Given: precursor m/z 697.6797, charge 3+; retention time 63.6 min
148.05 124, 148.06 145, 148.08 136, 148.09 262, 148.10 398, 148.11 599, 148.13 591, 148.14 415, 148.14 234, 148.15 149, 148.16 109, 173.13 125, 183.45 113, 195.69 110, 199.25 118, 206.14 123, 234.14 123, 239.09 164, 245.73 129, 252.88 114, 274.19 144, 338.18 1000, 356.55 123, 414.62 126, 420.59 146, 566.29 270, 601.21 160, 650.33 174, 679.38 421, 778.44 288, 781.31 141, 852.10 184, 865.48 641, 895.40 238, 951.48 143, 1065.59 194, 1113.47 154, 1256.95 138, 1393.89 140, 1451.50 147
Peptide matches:
* SGKFDC[Carbamidomethyl]SIMSLSVLLDYR [highly likely]
Modified residues: carbamidomethylation on C6; Molecular formula: C91H147N23O29S2; Theoretical neutral mass: 2090.0176 Da; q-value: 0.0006; Organism: Homo sapiens; Order not fixed by the main ion series: S1-I8, L15-D16, Y17-R18
Labelled peaks: [(338.18, "y2"), (865.48, "y7"), (679.38, "y5"), (778.44, "y6"), (566.29, "y4"), (895.40, "b8"), (1065.59, "y9"), (1113.47, "b10")]

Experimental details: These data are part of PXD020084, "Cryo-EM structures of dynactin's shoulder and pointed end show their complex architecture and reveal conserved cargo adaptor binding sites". In terms of species, the sample is from Homo sapiens. Structural study of the dynactin complex combining cryo-EM with crosslinking mass spectrometry to build models of the shoulder and pointed end. Purified dynactin was crosslinked with BS3, digested, and crosslinked peptides were enriched by strong cation exchange and size exclusion chromatography fractionation before LC-MS/MS; crosslinks support subunit assignment. Conditions of this sample: run type: fraction series; material: purified dynactin complex from brain; treatment: BS3 crosslinking; dose: 1.5 mM BS3; time: 2 hours crosslinking at 4 °C; extract: strong cation exchange crosslink enrichment; fraction: SCX fractions 16-17. The protease used was trypsin. Mass spectrometer: Orbitrap Fusion Lumos.